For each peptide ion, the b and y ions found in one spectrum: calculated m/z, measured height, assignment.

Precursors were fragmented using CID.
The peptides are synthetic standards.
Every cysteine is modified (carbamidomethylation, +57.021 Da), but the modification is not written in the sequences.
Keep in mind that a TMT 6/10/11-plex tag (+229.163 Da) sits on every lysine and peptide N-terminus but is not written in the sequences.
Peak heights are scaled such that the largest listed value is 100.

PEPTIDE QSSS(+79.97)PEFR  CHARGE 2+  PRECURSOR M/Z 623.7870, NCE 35
175.119 1.0 [y1+]
274.645 2.0 [y4++]
322.187 39.0 [y2+]
358.229 7.0 [b1+]
401.660 1.0 [y6++]
445.261 5.0 [b2+]
451.230 2.0 [y3+]
532.293 4.0 [b3+]
548.283 100.0 [y4+]
699.291 4.0 [b4+]
715.281 1.0 [y5+]
796.344 1.0 [b5+]
802.313 2.0 [y6+]
889.345 3.0 [y7+]
925.387 16.0 [b6+]
1072.455 8.0 [b7+]

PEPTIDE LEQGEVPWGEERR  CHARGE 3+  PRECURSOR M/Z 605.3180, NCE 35
175.119 2.0 [y1+]
230.635 9.0 [y3++]
323.667 3.0 [y5++]
331.220 6.0 [y2+]
343.254 5.0 [b1+]
416.707 4.0 [y6++]
460.263 2.0 [y3+]
465.233 37.0 [y7++]
472.297 15.0 [b2+]
514.767 100.0 [y8++]
579.289 1.0 [y9++]
589.305 2.0 [y4+]
600.355 3.0 [b3+]
646.327 6.0 [y5+]
657.377 11.0 [b4+]
671.829 10.0 [y11++]
736.350 6.0 [y12++]
786.419 80.0 [b5+]
820.418 30.0 [b12++]
832.406 4.0 [y6+]
885.488 36.0 [b6+]
929.459 12.0 [y7+]
1354.684 4.0 [b10+]
1483.727 9.0 [b11+]

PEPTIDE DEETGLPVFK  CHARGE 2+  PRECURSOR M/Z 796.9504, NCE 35
345.197 9.0 [b1+]
376.276 11.0 [y1+]
474.240 10.0 [b2+]
523.344 22.0 [y2+]
603.282 15.0 [b3+]
622.413 3.0 [y3+]
704.330 9.0 [b4+]
719.465 100.0 [y4+]
761.352 30.0 [b5+]
832.549 6.0 [y5+]
874.436 65.0 [b6+]
889.571 14.0 [y6+]
971.488 3.0 [b7+]
990.619 17.0 [y7+]
1070.557 12.0 [b8+]
1119.661 11.0 [y8+]
1217.625 7.0 [b9+]
1248.704 7.0 [y9+]

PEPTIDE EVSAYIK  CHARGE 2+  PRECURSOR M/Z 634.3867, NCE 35
359.213 9.0 [b1+]
362.234 1.0 [y4++]
376.276 96.0 [y1+]
455.284 4.0 [y6++]
458.281 4.0 [b2+]
489.360 53.0 [y2+]
545.313 65.0 [b3+]
616.350 100.0 [b4+]
652.423 61.0 [y3+]
723.460 89.0 [y4+]
779.414 76.0 [b5+]
810.492 2.0 [y5+]
892.498 43.0 [b6+]
909.561 2.0 [y6+]

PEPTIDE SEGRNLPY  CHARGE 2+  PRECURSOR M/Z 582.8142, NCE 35
182.081 2.0 [y1+]
279.134 100.0 [y2+]
317.202 11.0 [b1+]
330.187 46.0 [b4++]
331.685 1.0 [y5++]
387.209 96.0 [b5++]
392.218 6.0 [y3+]
424.717 3.0 [y7++]
443.751 81.0 [b6++]
446.245 50.0 [b2+]
492.277 45.0 [b7++]
503.266 10.0 [b3+]
506.261 2.0 [y4+]
659.367 10.0 [b4+]
662.362 1.0 [y5+]
719.383 45.0 [y6+]
773.410 6.0 [b5+]
848.426 11.0 [y7+]
886.494 20.0 [b6+]

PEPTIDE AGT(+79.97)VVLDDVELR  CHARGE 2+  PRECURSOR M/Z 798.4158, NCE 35
288.203 28.0 [y2+]
301.207 6.0 [b1+]
358.229 20.0 [b2+]
373.688 1.0 [y6++]
417.246 5.0 [y3+]
516.314 66.0 [y4+]
529.298 3.0 [y9++]
539.243 14.0 [b3+]
619.805 4.0 [y10++]
631.341 65.0 [y5+]
638.311 3.0 [b4+]
648.316 15.0 [y11++]
737.380 31.0 [b5+]
746.368 19.0 [y6+]
850.464 10.0 [b6+]
859.452 26.0 [y7+]
958.520 27.0 [y8+]
965.491 40.0 [b7+]
1057.589 100.0 [y9+]
1080.518 38.0 [b8+]
1179.586 4.0 [b9+]
1238.603 9.0 [y10+]
1295.624 3.0 [y11+]
1308.629 8.0 [b10+]
1421.713 12.0 [b11+]

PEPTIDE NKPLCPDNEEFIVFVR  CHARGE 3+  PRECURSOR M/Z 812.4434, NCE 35
274.187 1.0 [y2+]
344.213 5.0 [b1+]
351.239 11.0 [b2++]
399.766 3.0 [b3++]
421.256 5.0 [y3+]
455.263 3.0 [y7++]
456.308 15.0 [b4++]
520.324 6.0 [y4+]
536.323 33.0 [b5++]
576.806 2.0 [y9++]
584.849 2.0 [b6++]
633.408 11.0 [y5+]
634.320 2.0 [y10++]
642.363 100.0 [b7++]
682.846 8.0 [y11++]
699.384 14.0 [b8++]
701.471 12.0 [b2+]
762.861 9.0 [y12++]
763.906 17.0 [b9++]
780.477 57.0 [y6+]
798.524 5.0 [b3+]
819.403 3.0 [y13++]
828.427 22.0 [b10++]
867.930 6.0 [y14++]
901.961 29.0 [b11++]
909.519 11.0 [y7+]
911.608 7.0 [b4+]
958.503 26.0 [b12++]
1008.037 16.0 [b13++]
1038.562 8.0 [y8+]
1046.559 9.0 [y15++]
1071.639 6.0 [b5+]
1081.571 8.0 [b14++]
1131.106 13.0 [b15++]
1152.605 36.0 [y9+]
1267.632 3.0 [y10+]
1364.684 27.0 [y11+]
1524.715 4.0 [y12+]
1734.852 5.0 [y14+]

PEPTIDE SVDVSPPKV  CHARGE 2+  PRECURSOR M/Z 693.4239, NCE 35
317.202 10.0 [b1+]
416.271 9.0 [b2+]
475.344 6.0 [y2+]
531.298 100.0 [b3+]
572.397 12.0 [y3+]
630.366 28.0 [b4+]
634.884 32.0 [b8++]
669.450 75.0 [y4+]
717.398 42.0 [b5+]
756.482 40.0 [y5+]
814.451 2.0 [b6+]
855.550 53.0 [y6+]
970.577 14.0 [y7+]
1069.646 6.0 [y8+]

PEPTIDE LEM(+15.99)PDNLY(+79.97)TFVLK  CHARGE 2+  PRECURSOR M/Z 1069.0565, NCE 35
343.254 13.0 [b1+]
376.276 33.0 [y1+]
472.297 54.0 [b2+]
489.360 40.0 [y2+]
588.428 17.0 [y3+]
596.833 2.0 [y7++]
619.332 41.0 [b3+]
653.854 1.0 [y8++]
711.368 2.0 [y9++]
716.385 2.0 [b4+]
735.497 13.0 [y4+]
759.894 3.0 [y10++]
831.412 75.0 [b5+]
833.412 4.0 [y11++]
836.544 13.0 [y5+]
945.455 14.0 [b6+]
1058.539 4.0 [b7+]
1079.574 12.0 [y6+]
1192.658 17.0 [y7+]
1301.569 6.0 [b8+]
1306.701 100.0 [y8+]
1402.616 3.0 [b9+]
1421.728 13.0 [y9+]
1518.781 64.0 [y10+]
1549.685 4.0 [b10+]
1648.753 23.0 [b11+]
1665.816 9.0 [y11+]
1761.837 22.0 [b12+]
1794.859 2.0 [y12+]

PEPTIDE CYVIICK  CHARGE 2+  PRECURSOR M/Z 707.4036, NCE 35
376.276 34.0 [y1+]
390.201 42.0 [b1+]
431.275 2.0 [y5++]
536.306 79.0 [y2+]
553.264 71.0 [b2+]
649.390 98.0 [y3+]
652.333 93.0 [b3+]
762.474 100.0 [y4+]
765.417 93.0 [b4+]
861.543 69.0 [y5+]
878.501 53.0 [b5+]
1024.606 48.0 [y6+]
1038.531 21.0 [b6+]

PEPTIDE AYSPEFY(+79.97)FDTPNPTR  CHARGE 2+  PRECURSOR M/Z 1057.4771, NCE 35
301.207 2.0 [b1+]
373.219 5.0 [y3+]
464.271 15.0 [b2+]
487.262 2.0 [y4+]
551.303 26.0 [b3+]
584.315 18.0 [y5+]
648.355 4.0 [b4+]
669.282 1.0 [y10++]
685.363 100.0 [y6+]
777.398 12.0 [b5+]
782.329 3.0 [y12++]
800.390 4.0 [y7+]
825.845 1.0 [y13++]
907.377 2.0 [y14++]
924.466 10.0 [b6+]
947.458 8.0 [y8+]
1167.496 5.0 [b7+]
1190.488 4.0 [y9+]
1314.565 5.0 [b8+]
1337.556 9.0 [y10+]
1429.591 87.0 [b9+]
1466.599 2.0 [y11+]
1530.639 4.0 [b10+]
1563.652 29.0 [y12+]
1650.684 11.0 [y13+]
1741.735 6.0 [b12+]
1813.747 6.0 [y14+]
1939.835 1.0 [b14+]

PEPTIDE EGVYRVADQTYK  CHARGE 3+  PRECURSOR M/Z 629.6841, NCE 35
359.213 2.0 [b1+]
376.276 5.0 [y1+]
417.737 4.0 [b5++]
502.790 2.0 [b7++]
515.303 4.0 [b3+]
539.339 5.0 [y2+]
560.303 100.0 [b8++]
640.387 3.0 [y3+]
674.857 1.0 [b10++]
678.366 2.0 [b4+]
756.388 2.0 [b11++]
764.920 8.0 [y11++]
768.445 28.0 [y4+]
883.472 2.0 [y5+]
954.509 1.0 [y6+]
1119.600 2.0 [b8+]

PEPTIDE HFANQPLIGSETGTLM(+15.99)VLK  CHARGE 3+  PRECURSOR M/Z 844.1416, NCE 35
350.192 2.0 [b4++]
367.229 3.0 [b1+]
368.235 2.0 [y4++]
376.276 57.0 [y1+]
424.777 1.0 [y5++]
462.748 8.0 [b6++]
475.301 7.0 [y6++]
489.360 57.0 [y2+]
503.812 4.0 [y7++]
514.298 3.0 [b2+]
554.336 7.0 [y8++]
575.832 2.0 [b8++]
585.335 2.0 [b3+]
604.343 11.0 [b9++]
618.857 6.0 [y9++]
647.859 19.0 [b10++]
662.373 5.0 [y10++]
690.884 16.0 [y11++]
699.378 9.0 [b4+]
735.464 61.0 [y4+]
762.904 33.0 [b12++]
791.415 17.0 [b13++]
803.968 9.0 [y13++]
827.436 30.0 [b5+]
848.548 17.0 [y5+]
852.494 13.0 [y14++]
898.481 25.0 [b15++]
916.524 7.0 [y15++]
924.489 4.0 [b6+]
949.595 14.0 [y6+]
971.998 55.0 [b16++]
973.545 19.0 [y16++]
1006.617 22.0 [y7+]
1009.064 8.0 [y17++]
1021.533 97.0 [b17++]
1037.573 12.0 [b7+]
1078.075 100.0 [b18++]
1082.598 3.0 [y18++]
1107.665 15.0 [y8+]
1150.657 24.0 [b8+]
1207.678 4.0 [b9+]
1236.707 3.0 [y9+]
1294.711 3.0 [b10+]
1323.739 5.0 [y10+]
1380.761 12.0 [y11+]
1423.753 5.0 [b11+]
1493.845 1.0 [y12+]
1524.801 2.0 [b12+]
1682.870 1.0 [b14+]

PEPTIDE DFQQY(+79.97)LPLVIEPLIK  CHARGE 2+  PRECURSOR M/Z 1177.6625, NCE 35
345.197 7.0 [b1+]
376.276 27.0 [y1+]
489.360 14.0 [y2+]
492.266 10.0 [b2+]
520.849 1.0 [y7++]
577.392 1.0 [y8++]
620.324 13.0 [b3+]
699.497 57.0 [y4+]
748.383 12.0 [b4+]
828.539 34.0 [y5+]
932.033 9.0 [y13++]
941.623 52.0 [y6+]
991.412 43.0 [b5+]
1005.568 9.0 [y14++]
1040.692 32.0 [y7+]
1104.496 88.0 [b6+]
1153.776 13.0 [y8+]
1201.549 11.0 [b7+]
1250.828 100.0 [y9+]
1314.633 11.0 [b8+]
1363.913 17.0 [y10+]
1413.702 34.0 [b9+]
1526.786 33.0 [b10+]
1606.942 9.0 [y11+]
1655.828 26.0 [b11+]
1865.965 2.0 [b13+]
1979.049 9.0 [b14+]